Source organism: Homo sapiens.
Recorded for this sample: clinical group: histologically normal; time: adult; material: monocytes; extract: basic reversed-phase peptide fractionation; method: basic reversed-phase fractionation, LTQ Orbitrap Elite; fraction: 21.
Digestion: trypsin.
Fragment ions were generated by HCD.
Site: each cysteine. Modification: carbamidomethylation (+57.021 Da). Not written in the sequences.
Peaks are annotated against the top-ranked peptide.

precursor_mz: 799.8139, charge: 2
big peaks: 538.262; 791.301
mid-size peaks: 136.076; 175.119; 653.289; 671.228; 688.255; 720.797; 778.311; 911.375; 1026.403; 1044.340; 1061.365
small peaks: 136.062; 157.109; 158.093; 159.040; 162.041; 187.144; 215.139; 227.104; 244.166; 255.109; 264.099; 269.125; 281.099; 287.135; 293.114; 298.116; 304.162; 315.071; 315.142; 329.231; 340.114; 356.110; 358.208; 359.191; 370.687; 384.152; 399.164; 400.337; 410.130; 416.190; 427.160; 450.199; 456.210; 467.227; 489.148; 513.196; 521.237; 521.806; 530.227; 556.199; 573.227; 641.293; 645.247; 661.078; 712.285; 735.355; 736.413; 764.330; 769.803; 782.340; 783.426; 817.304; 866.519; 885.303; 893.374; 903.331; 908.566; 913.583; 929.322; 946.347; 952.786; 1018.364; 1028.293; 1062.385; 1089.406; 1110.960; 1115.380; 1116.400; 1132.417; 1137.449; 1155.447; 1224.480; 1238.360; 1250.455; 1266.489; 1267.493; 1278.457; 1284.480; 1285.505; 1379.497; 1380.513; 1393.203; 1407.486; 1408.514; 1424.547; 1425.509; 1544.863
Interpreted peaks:
136.076	imm. Y
157.109	y1-18
158.093	y1-17
159.040	b1
175.119	y1
287.135	y2-17
293.114	int. YE
298.116	b2-17
304.162	y2
315.142	b2
416.190	a3
427.160	b3-17
450.199	y3-17
467.227	y3
489.148	int. DEED
521.237	y4-17
538.262	y4
556.199	b4-17
573.227	b4
653.289	y5
671.228	b5-17
688.255	b5
712.285	y11-17^2
720.797	y11^2
782.340	y6
791.301	precursor-17^2
817.304	b6
911.375	y7
946.347	b7
1026.403	y8
1044.340	b8-17
1061.365	b8
1115.380	b9-17
1155.447	y9
1284.480	y10
1407.486	b11-17
Peptide candidates: {"(+43.01)-DREEDEEDAYER": "99%"}
Formula: C62H91N19O31
Calculated mass: 1597.6128 Da
Matched intensity: 69%
Source protein: RNA-binding protein 25 (RBM25, P49756)
Organism: Homo sapiens
Measured neutral mass: 1597.613 Da
Residues the ladder does not order: none